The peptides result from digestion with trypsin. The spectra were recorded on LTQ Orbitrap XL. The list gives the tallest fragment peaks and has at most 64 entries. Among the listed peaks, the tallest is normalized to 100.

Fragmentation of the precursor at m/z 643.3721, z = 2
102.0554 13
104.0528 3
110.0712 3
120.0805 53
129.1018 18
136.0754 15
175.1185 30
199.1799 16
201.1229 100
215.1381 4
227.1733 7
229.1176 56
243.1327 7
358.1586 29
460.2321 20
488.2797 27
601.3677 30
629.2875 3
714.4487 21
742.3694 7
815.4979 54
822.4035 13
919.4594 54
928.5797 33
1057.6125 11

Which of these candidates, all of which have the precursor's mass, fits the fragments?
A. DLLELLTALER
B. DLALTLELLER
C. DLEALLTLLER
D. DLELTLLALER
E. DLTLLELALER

Select D (DLELTLLALER).

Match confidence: very high
Annotation: immonium E (102.0554) | y1 (175.1185) | int LL-CO (199.1799) | a2 (201.1229) | int LT (215.1381) | int LL (227.1733) | b2 (229.1176) | int LE (243.1327) | b3 (358.1586) | y4 (488.2797) | y5 (601.3677) | y6 (714.4487) | y7 (815.4979) | y8 (928.5797) | y9 (1057.6125)